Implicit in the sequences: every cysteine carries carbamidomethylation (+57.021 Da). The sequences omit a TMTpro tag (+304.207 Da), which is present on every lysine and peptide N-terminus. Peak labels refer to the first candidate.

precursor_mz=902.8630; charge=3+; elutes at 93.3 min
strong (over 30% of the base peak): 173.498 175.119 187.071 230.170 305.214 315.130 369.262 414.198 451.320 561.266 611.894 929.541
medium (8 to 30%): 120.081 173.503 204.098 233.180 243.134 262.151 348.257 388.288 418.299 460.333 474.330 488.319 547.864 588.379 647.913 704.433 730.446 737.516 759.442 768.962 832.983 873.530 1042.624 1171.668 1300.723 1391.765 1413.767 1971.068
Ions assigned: 175.12: y1 +R, 262.15: y2 +S, 488.32: y4 +LI, 730.45: y6 +LE, 929.54: y8 +AQ, 1042.62: y9 +L, 1171.67: y10 +E, 1413.77: y12 +NQ, 737.52: b1 +K, 369.26: b1++, 474.33: b3++ +PI, 547.86: b4++ +F, 611.89: b5++ +Q, 704.43: b7++ +AN, 832.98: b9++ +QE, 120.08: imm F, 305.21: tag ion
Shortlist:
1. KPIFQANQELAQLELISR, probability 0.99
Mods: only the fixed ones
Molecular formula: C110[13C]14H206N28[15N]4O34
Monoisotopic mass: 2705.5725 Da
Organism: Rattus norvegicus
Neutral mass: 2705.567 Da
Order not fixed by the main ion series: P2-I3, A11-Q12, L13-E14

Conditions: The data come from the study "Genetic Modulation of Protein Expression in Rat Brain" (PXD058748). Species sampled: Rattus norvegicus. The sample: material: whole brain. Proteins were digested with trypsin. Tandem mass spectra were obtained on Orbitrap Fusion by means of HCD fragmentation.